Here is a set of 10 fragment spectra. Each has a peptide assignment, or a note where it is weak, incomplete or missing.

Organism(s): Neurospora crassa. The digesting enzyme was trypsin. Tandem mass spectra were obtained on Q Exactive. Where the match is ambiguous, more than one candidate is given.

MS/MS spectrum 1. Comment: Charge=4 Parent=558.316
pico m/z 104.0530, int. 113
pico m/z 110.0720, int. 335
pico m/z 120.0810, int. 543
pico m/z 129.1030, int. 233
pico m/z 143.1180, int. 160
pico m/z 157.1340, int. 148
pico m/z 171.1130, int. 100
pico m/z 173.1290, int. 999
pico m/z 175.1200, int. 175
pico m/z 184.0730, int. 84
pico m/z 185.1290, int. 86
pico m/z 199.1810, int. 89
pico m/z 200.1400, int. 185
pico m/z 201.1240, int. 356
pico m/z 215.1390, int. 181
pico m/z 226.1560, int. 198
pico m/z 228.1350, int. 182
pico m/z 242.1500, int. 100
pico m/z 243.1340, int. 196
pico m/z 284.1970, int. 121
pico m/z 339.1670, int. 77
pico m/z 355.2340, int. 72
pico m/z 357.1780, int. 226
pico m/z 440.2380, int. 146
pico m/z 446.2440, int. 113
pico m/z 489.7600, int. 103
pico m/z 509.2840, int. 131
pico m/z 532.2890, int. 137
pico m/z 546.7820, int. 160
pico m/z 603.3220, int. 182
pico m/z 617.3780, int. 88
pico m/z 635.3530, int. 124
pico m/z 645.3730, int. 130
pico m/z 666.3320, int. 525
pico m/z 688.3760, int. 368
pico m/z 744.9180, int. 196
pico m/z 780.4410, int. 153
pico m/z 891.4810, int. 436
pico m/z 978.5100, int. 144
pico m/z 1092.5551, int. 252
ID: SILENIALGLINSPKPEHQR via the M+1 peak 95%
Labelled peaks: 110.0720 (imm. H); 143.1180 (int(LG-CO)); 157.1340 (int(IA-CO)); 171.1130 (int(LG)); 173.1290 (a2); 175.1200 (y1); 185.1290 (int(IA)); 200.1400 (int(NI-CO)); 201.1240 (b2); 215.1390 (int(LE-CO)); 226.1560 (int(PK)); 228.1350 (int(NI)); 242.1500 (int(ALG)); 243.1340 (int(LE)); 284.1970 (int(LGL)); 339.1670 (int(LEN-H2O)); 355.2340 (int(IALG)); 357.1780 (int(LEN)); 440.2380 (y3); 446.2440 (y7^2+); 489.7600 (y8^2+); 546.7820 (y9^2+); 603.3220 (y10^2+); 666.3320 (y5); 688.3760 (y12^2+); 744.9180 (y13^2+); 780.4410 (y14^2+); 891.4810 (y7); 978.5100 (y8); 1092.5551 (y9)

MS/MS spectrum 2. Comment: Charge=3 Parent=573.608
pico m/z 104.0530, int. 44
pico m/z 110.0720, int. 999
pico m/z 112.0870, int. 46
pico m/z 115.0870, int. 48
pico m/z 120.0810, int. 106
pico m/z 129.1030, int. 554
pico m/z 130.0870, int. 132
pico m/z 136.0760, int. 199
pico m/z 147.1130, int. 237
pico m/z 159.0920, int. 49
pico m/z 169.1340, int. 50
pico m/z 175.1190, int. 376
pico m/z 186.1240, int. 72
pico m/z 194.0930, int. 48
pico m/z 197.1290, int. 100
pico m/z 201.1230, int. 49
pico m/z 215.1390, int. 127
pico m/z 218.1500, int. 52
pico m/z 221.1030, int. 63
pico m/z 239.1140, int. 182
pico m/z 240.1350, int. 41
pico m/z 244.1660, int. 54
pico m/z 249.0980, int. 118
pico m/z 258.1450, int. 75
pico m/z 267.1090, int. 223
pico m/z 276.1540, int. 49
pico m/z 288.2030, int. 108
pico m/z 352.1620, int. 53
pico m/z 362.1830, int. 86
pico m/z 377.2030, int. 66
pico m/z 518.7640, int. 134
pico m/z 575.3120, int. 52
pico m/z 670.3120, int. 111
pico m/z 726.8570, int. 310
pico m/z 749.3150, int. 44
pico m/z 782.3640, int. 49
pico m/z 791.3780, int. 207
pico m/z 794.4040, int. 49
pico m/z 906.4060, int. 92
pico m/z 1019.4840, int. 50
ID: HELSSELGYNRE[Methyl]DR 15%; else HELSSELGYNR[Methyl]EDR 15%; else HELSSELGYNRED[Methyl]R 5%
The fragments leave the site open.
Labelled peaks, assuming the first: 110.0720 (imm. H); 112.0870 (imm. R-NH3); 136.0760 (imm. Y); 175.1190 (y1); 201.1230 (int(LS)); 239.1140 (a2); 249.0980 (b2-H2O); 267.1090 (b2); 362.1830 (b3-H2O); 518.7640 (y8^2+); 670.3120 (y11^2+); 726.8570 (y12^2+); 791.3780 (y13^2+); 906.4060 (y7-NH3); 1019.4840 (y8-NH3)

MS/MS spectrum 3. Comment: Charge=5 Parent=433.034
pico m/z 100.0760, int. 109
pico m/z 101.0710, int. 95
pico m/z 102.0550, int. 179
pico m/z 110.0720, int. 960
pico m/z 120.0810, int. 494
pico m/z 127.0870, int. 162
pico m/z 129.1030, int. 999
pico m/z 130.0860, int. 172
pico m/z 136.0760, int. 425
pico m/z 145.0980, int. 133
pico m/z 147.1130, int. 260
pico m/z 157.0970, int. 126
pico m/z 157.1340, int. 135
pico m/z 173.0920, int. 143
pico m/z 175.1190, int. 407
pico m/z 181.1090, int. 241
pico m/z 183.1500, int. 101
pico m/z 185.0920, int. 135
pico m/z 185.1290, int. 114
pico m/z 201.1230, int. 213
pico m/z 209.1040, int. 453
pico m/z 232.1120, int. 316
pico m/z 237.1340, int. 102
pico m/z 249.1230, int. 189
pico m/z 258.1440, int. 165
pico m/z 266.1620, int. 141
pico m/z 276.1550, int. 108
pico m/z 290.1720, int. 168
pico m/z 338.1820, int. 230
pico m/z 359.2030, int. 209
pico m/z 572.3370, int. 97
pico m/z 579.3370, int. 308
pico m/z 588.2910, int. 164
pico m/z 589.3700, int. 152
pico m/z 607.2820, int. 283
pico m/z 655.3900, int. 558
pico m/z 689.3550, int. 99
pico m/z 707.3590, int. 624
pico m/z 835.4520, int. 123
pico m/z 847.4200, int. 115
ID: VEEPSKYGVVVHKPNHPSR via the M+2 peak 60%
Labelled peaks: 102.0550 (imm. E); 110.0720 (imm. H); 136.0760 (imm. Y); 175.1190 (y1); 201.1230 (a2); 359.2030 (y3); 689.3550 (y6-H2O); 707.3590 (y6); 835.4520 (y7)

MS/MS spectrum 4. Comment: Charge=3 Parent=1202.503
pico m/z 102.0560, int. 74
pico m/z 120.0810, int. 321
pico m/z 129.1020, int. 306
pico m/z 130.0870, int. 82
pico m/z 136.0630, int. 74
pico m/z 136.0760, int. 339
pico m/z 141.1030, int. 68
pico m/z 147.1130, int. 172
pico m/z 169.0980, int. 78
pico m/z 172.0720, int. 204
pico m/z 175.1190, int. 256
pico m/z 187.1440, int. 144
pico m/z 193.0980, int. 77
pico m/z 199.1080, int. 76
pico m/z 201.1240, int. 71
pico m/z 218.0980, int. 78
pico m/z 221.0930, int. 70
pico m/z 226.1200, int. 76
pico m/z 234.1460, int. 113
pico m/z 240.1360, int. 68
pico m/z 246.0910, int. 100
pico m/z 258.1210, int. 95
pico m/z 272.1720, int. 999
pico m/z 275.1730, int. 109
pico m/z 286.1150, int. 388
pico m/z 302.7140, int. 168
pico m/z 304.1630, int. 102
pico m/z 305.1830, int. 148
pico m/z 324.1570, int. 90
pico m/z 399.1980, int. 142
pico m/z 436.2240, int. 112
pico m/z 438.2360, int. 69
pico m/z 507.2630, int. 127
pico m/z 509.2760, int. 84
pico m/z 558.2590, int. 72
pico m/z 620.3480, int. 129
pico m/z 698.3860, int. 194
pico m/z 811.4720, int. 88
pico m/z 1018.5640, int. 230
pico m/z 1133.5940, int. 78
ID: NGNIPPEAYFSDDDYGYEADGT[Phospho]DPTSILAMASK via the M+1 peak 25%; else NGNIPPEAYFS[Phospho]DDDYGYEADGTDPTSILAMASK via the M+1 peak 25%; else NGNIPPEAY[Phospho]FSDDDYGYEADGTDPTSILAMASK via the M+1 peak 15%; else NGNIPPEAYFSDDDYGY[Phospho]EADGTDPTSILAMASK via the M+1 peak 15%
The fragments leave the site open.
Labelled peaks, assuming the first: 102.0560 (imm. E); 120.0810 (imm. F); 129.1020 (y1-H2O); 130.0870 (y1-NH3); 136.0760 (imm. Y); 147.1130 (y1); 172.0720 (b2); 193.0980 (int(YG-CO)); 199.1080 (int(PT)); 201.1240 (int(SI)); 221.0930 (int(YG)); 234.1460 (y2); 258.1210 (a3); 286.1150 (b3); 305.1830 (y3); 324.1570 (int(PPE)); 399.1980 (b4); 436.2240 (y4); 507.2630 (y5); 558.2590 (int(PPEAY)); 620.3480 (y6); 1018.5640 (y10); 1133.5940 (y11)

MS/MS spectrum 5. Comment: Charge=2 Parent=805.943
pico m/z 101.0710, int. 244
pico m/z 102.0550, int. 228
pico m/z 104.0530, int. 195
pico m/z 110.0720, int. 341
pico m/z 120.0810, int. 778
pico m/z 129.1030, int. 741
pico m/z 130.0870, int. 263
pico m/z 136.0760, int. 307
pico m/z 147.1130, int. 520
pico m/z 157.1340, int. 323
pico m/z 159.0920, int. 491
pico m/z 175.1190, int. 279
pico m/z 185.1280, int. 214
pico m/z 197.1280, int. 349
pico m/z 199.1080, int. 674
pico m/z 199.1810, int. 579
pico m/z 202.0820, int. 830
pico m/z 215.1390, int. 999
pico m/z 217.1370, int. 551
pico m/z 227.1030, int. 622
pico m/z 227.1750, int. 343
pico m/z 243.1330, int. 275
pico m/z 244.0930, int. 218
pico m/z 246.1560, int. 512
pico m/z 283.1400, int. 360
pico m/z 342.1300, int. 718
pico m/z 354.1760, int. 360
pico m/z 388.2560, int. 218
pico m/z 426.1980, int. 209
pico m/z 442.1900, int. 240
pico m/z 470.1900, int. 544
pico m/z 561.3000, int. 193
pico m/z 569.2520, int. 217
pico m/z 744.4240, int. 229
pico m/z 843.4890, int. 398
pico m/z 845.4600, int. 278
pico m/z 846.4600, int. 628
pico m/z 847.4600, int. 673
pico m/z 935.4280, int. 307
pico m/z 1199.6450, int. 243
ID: LAPEDGAIVNELAAVK via the M+1 peak 90%
Labelled peaks: 102.0550 (imm. E); 129.1030 (y1-H2O); 130.0870 (y1-NH3); 147.1130 (y1); 157.1340 (a2); 185.1280 (b2); 388.2560 (y4); 744.4240 (y7); 843.4890 (y8); 1199.6450 (y12)

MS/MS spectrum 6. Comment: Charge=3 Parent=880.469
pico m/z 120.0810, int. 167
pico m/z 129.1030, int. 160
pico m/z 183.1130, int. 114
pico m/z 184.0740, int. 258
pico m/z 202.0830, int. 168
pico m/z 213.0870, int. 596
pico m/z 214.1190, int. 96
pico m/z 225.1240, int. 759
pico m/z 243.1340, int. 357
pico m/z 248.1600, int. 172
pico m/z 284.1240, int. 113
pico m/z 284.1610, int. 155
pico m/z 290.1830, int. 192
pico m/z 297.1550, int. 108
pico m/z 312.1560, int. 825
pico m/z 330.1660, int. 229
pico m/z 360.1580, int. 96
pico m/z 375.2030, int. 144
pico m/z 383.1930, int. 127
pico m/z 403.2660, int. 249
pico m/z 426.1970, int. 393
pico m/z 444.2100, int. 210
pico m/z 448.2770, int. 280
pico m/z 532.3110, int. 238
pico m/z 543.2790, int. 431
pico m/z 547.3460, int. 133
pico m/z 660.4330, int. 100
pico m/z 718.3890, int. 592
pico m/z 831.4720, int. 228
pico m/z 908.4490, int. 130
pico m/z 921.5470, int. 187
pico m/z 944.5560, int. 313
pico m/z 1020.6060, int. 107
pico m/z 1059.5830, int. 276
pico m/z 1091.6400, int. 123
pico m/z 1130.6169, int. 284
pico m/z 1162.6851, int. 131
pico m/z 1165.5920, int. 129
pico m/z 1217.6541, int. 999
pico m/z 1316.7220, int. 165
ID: KLNFFEEVSAPDVAAVNFLVSLTK via the M+1 peak 90%
Labelled peaks: 120.0810 (imm. F); 129.1030 (y1-H2O); 248.1600 (y2); 448.2770 (y4); 547.3460 (y5); 660.4330 (y6); 908.4490 (b7); 921.5470 (y8); 1020.6060 (y9); 1091.6400 (y10); 1162.6851 (y11); 1165.5920 (b10)

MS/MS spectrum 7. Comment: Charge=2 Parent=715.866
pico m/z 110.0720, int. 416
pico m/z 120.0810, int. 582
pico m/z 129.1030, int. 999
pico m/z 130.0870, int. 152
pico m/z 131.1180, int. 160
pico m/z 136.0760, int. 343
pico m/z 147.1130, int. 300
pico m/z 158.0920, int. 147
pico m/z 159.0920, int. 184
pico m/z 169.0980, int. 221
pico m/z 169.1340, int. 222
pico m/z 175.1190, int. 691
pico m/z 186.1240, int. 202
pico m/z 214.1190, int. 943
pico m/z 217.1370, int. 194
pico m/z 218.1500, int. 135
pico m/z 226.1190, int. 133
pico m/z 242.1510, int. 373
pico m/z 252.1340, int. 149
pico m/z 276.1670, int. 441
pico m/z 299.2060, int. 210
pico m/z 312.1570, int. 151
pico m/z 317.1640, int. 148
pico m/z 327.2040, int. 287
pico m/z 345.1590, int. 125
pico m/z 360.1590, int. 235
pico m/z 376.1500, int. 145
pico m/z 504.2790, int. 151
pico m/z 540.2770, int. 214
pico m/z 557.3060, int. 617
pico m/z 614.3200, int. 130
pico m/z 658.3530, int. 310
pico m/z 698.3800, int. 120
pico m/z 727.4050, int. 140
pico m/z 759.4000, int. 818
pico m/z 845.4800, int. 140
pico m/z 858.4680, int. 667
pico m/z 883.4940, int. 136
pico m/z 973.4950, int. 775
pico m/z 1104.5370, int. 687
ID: GGVIMDVTTPAE[Methyl]AR 85%
Labelled peaks: 158.0920 (y1-NH3); 169.0980 (int(PA)); 175.1190 (y1); 186.1240 (a3); 214.1190 (b3); 299.2060 (a4); 312.1570 (int(PAE[Methyl])); 327.2040 (b4); 360.1590 (int(IMD)); 540.2770 (y5-NH3); 557.3060 (y5); 658.3530 (y6); 759.4000 (y7); 858.4680 (y8); 973.4950 (y9); 1104.5370 (y10)

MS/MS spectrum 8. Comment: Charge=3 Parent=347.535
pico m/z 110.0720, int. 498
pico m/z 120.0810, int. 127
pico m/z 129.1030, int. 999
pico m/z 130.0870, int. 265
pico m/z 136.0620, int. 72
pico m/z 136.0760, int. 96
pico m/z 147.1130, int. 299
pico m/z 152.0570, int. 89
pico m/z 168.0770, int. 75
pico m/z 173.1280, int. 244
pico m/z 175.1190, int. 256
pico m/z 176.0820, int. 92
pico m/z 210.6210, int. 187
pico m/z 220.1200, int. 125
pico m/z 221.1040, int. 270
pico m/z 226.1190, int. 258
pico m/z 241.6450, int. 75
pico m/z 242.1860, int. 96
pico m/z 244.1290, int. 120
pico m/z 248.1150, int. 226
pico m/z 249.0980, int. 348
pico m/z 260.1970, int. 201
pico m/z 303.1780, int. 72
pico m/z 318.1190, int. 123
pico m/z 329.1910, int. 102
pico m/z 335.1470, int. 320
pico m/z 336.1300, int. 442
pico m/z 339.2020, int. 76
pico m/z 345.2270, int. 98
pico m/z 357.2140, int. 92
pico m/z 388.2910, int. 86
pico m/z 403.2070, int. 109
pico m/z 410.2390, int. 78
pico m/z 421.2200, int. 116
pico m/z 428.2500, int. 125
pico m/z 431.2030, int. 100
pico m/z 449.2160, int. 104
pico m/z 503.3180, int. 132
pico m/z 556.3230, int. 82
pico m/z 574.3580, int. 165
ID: QHSLADKLK via the M+1 peak 99%
Labelled peaks: 110.0720 (imm. H); 129.1030 (y1-H2O); 130.0870 (y1-NH3); 147.1130 (y1); 168.0770 (b3-H2O^2+); 242.1860 (y2-H2O); 244.1290 (int(DK)); 248.1150 (b2-H2O); 249.0980 (b2-NH3); 260.1970 (y2); 335.1470 (b3-H2O); 336.1300 (b3-NH3); 357.2140 (int(DKL)); 388.2910 (y3); 428.2500 (int(LADK)); 449.2160 (b4-NH3); 503.3180 (y4); 574.3580 (y5)

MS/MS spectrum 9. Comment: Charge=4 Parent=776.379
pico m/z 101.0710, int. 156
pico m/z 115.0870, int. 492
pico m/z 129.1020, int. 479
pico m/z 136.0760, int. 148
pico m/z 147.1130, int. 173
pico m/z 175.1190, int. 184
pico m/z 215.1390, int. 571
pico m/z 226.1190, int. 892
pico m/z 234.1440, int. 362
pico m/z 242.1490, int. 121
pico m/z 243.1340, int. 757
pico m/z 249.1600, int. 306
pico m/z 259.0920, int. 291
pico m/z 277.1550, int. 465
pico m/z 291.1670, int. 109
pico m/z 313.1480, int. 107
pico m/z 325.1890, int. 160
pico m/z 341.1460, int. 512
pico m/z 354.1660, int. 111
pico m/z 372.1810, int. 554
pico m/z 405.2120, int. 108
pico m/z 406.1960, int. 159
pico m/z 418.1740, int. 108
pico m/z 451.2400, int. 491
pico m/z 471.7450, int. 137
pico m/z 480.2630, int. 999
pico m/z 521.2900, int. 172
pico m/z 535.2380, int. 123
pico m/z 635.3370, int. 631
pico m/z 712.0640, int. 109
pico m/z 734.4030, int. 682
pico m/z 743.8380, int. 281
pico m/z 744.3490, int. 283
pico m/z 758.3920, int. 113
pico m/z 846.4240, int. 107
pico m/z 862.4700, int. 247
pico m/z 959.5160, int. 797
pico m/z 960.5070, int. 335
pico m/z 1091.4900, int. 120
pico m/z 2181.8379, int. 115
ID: IEEDDVEKDKLADQPQDSSPQVNTSVSK via the M+1 peak 85%
Labelled peaks: 101.0710 (imm. Q); 129.1020 (y1-H2O); 147.1130 (y1); 215.1390 (a2); 226.1190 (int(QP)); 234.1440 (y2); 243.1340 (b2); 259.0920 (int(EE)); 325.1890 (int(PQV)); 341.1460 (int(DQP)); 354.1660 (b3-H2O); 372.1810 (b3); 471.7450 (y9-NH3^2+); 480.2630 (y9^2+); 521.2900 (y5); 635.3370 (y6); 734.4030 (y7); 862.4700 (y8); 959.5160 (y9)

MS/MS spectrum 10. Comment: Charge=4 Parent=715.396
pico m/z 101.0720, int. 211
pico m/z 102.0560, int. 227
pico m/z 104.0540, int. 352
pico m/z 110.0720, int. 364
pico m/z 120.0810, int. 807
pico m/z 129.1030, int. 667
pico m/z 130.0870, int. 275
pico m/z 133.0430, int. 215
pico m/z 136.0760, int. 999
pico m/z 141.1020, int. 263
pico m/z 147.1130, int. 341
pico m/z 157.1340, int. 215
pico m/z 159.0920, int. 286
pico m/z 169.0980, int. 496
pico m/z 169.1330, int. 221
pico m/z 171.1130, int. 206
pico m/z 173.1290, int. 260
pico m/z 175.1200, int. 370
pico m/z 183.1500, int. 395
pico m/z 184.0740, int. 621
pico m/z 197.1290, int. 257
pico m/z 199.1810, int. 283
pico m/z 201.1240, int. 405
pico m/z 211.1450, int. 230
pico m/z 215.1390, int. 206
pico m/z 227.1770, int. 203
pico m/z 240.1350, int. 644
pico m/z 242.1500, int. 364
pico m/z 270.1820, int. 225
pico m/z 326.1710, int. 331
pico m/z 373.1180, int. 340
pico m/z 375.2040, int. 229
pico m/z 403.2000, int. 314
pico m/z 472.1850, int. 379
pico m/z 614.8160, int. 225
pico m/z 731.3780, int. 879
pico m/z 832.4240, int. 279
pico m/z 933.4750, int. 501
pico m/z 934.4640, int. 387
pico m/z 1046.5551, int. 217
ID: LGVLQLLTAGAIAGMPAAYLTTPC[Carbamidomethyl]DVIK via the M+1 peak 90%
Labelled peaks: 101.0720 (imm. Q); 104.0540 (imm. M); 129.1030 (y1-H2O); 130.0870 (y1-NH3); 133.0430 (imm. C(cam)); 136.0760 (imm. Y); 147.1130 (y1); 171.1130 (b2); 240.1350 (int(PAA)); 242.1500 (int(GAI)); 270.1820 (b3); 373.1180 (int(PC[Carbamidomethyl]D)); 403.2000 (int(PAAY)); 472.1850 (int(PC[Carbamidomethyl]DV)); 731.3780 (y6); 832.4240 (y7); 933.4750 (y8); 1046.5551 (y9)